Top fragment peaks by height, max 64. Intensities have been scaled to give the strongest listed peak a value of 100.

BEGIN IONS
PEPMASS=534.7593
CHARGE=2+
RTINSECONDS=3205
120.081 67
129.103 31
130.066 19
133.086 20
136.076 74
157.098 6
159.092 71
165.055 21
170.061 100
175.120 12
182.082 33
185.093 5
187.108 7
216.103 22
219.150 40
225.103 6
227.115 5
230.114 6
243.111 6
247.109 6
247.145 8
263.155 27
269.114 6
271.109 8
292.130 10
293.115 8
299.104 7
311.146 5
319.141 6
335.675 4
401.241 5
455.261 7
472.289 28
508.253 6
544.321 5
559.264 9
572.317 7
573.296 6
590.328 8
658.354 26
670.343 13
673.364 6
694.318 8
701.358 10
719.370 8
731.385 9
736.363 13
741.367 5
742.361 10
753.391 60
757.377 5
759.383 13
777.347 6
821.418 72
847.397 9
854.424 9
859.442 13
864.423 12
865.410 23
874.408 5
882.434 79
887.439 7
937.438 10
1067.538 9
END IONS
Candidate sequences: {"WESRVTQY": "99%"}
Mods: none
Formula: C48H69N13O15
Calculated monoisotopic mass: 1067.5036 Da
Explained intensity: 39%
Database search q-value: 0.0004
Measured neutral mass: 1067.504 Da
Order not fixed by the main ion series: S3-R4, V5-T6
Marked peaks:
imm(Y)	136.076
imm(W)	159.092
y1	182.082
y2-H2O	292.130
y2-NH3	293.115
b4	559.264
a6	731.385
y6-NH3	736.363
b6-H2O	741.367
b6-NH3	742.361
y6	753.391
b6	759.383
a7	859.442
y7-H2O	864.423
y7-NH3	865.410
y7	882.434
b7	887.439

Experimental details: The sample originates from Homo sapiens. Peptides analyzed as is, no protease digest. Spectra from orbitrap.